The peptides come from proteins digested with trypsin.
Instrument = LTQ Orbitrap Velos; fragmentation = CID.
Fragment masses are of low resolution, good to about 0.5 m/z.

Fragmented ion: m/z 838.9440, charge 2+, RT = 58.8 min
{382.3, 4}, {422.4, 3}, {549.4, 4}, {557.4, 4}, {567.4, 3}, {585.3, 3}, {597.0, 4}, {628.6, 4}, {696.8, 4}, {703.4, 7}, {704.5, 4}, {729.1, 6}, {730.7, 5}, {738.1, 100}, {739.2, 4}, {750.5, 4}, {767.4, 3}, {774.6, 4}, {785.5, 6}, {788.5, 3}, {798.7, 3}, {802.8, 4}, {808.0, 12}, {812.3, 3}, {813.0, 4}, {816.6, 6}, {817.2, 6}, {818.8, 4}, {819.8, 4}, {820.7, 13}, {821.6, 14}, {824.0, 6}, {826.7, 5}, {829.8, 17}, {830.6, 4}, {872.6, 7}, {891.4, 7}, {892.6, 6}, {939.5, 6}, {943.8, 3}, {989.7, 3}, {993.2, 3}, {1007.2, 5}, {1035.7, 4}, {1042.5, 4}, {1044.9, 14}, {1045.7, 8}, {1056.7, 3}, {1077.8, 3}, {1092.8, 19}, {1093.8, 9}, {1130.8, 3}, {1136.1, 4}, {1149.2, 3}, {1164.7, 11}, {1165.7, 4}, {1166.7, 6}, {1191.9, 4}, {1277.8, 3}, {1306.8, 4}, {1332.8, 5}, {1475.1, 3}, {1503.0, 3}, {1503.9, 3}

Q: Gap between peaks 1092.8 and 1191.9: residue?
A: The gap equals 99.1 and corresponds to valine (V), which has a residue mass of 99.1.

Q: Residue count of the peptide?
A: 16 residues long.

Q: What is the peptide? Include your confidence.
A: TTPADVGYSEVLVAVR, probability 0.99

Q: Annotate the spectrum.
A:
y7: 785.5
y8: 872.6
y9: 1035.7
y10: 1092.8
y11: 1191.9
y12: 1306.8
y14++: 738.1
b6: 585.3
b13: 1332.8
b15: 1503.0
b6-H2O: 567.4
precursor-H2O++: 829.8
y10 isotope: 1093.8
b15 isotope: 1503.9

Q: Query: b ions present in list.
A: b6, b13 and b15.

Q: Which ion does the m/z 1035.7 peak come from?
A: The peak at m/z 1035.7 is the ion y9, which here means the last 9 residues (YSEVLVAVR), charge 1+.